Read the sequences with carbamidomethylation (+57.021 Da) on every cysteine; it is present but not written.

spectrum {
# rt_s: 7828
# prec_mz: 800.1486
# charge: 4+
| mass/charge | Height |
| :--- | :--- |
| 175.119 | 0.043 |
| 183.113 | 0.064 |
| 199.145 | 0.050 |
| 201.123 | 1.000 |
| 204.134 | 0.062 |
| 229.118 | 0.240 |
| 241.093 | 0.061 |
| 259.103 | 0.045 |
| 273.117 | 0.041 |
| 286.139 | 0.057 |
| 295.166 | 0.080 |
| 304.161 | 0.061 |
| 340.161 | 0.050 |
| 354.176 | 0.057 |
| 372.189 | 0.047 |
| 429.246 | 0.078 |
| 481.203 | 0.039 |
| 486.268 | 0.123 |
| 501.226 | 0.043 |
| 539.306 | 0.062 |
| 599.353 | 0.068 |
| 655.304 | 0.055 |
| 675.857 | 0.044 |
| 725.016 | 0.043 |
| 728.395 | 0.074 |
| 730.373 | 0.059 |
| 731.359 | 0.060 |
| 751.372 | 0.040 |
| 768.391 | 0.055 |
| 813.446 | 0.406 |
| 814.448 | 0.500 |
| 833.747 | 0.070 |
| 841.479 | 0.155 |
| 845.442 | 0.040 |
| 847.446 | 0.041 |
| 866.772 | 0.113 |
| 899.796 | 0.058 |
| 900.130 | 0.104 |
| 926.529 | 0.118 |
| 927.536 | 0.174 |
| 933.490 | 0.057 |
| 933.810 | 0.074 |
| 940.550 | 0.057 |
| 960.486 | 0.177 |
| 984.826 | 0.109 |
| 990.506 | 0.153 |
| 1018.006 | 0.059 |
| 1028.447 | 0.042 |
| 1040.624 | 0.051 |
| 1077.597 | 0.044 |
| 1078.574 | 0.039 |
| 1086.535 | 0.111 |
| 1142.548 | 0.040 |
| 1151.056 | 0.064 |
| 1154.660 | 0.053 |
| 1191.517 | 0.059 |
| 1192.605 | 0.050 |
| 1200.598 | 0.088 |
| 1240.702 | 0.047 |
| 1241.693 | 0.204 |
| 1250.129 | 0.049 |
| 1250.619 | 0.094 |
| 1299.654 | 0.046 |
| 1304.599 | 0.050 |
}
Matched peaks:
| m/z | ion |
|---|---|
| 199.145 | internal VV |
| 201.123 | a2 |
| 204.134 | y2 |
| 229.118 | b2 |
| 273.117 | internal GNT |
| 286.139 | b3 |
| 372.189 | internal GNTV |
| 429.246 | y5 |
| 481.203 | internal VEHD |
| 486.268 | y6 |
| 501.226 | b5 |
| 539.306 | y11++ |
| 599.353 | y7 |
| 675.857 | y14++ |
| 728.395 | y8 |
| 731.359 | y15-H2O++ |
| 833.747 | y24+++ |
| 841.479 | y9 |
| 847.446 | y17++ |
| 866.772 | y25+++ |
| 899.796 | y26+++ |
| 900.130 | y26+++ isotope |
| 933.490 | y27+++ |
| 940.550 | y10 |
| 960.486 | y19++ |
| 990.506 | y29+++ |
| 1018.006 | y20++ |
| 1077.597 | y11 |
| 1086.535 | y21++ |
| 1142.548 | y22-NH3++ |
| 1151.056 | y22++ |
| 1200.598 | y23++ |
| 1250.129 | y24++ |
| 1299.654 | y25++ |
Peptide matches:
1. DLGNTVVVVEHDPETIESADHVIELGPGAGK (prob. 90%)
Chemical formula: C138H221N37O50 | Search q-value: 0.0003 | Protein match: UvrABC system protein A (uvrA, O66911) | Taxon: Aquifex aeolicus | Precursor neutral mass: 3196.565 Da

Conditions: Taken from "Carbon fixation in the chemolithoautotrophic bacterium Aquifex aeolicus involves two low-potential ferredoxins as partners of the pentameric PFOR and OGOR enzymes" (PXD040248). This sample is of Aquifex aeolicus origin. Shotgun proteomic profiling of the chemolithoautotrophic hyperthermophile Aquifex aeolicus grown on hydrogen, thiosulfate and CO2, to check which carbon fixation enzymes (reverse TCA cycle, putative Wood-Ljungdahl-like pathway) are produced. These two runs are duplicate total-protein extracts prepared with the S-Trap method; there is no experimental contrast. Sample details: strain: VF5; material: cells; medium: SME mineral medium with thiosulfate under H2/CO2; time: late exponential phase; extract: total protein extract (5% SDS), S-Trap digestion. Digest: trypsin. Spectra were recorded on Q Exactive using HCD fragmentation.